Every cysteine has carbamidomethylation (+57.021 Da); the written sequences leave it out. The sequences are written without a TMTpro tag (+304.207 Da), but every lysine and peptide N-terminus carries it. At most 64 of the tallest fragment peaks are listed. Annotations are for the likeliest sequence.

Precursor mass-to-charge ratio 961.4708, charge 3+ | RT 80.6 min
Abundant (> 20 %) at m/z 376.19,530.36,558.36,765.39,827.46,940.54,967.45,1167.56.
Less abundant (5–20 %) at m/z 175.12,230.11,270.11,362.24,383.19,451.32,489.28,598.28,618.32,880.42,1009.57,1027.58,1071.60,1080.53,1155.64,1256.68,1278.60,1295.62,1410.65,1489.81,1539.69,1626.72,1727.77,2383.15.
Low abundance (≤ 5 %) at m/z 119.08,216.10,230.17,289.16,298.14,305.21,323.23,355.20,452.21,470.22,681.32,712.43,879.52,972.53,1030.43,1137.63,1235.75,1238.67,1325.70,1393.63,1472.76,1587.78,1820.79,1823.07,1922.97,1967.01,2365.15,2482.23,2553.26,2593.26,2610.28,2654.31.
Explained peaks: y1 175.12 | internal-SQ 216.10 | internal-QT 230.11 | internal-PGD 270.11 | y2 289.16 | cleaved tag 305.21 | b1 362.24 | y3 376.19 | internal-PGDL 383.19 | internal-PGDLS 470.22 | y4 489.28 | a3 530.36 | b3 558.36 | internal-PGDLSQ 598.28 | y5 618.32 | b5 712.43 | y6 765.39 | b6 827.46 | y7 880.42 | b7 940.54 | y8 967.45 | b8-18 1009.57 | b8 1027.58 | y9 1080.53 | b9-18 1137.63 | b9 1155.64 | y10 1167.56 | b10-18 1238.67 | b10 1256.68 | y11-17 1278.60 | y11 1295.62 | b11-18 1325.70 | y12-17 1393.63 | y12 1410.65 | b12 1472.76 | y13 1539.69 | b13 1587.78 | y14 1626.72 | y15 1727.77
Top candidate: GPVPGDLSQTSEDQSLSDFEISNR
Certainty: firm
Formula: C115[13C]7H193N31[15N]2O47
Monoisotopic mass: 2881.3902 Da
Error: +0.1 ppm
Intensity explained: 84%
Bonds covered: 21 of 23
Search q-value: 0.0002
Precursor neutral mass: 2881.391 Da
Order not shown by the fragments: P2-V3, P4-G5

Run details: Sample from Rattus norvegicus. The protease used was trypsin. Measurements were performed with Q Exactive HF as the instrument.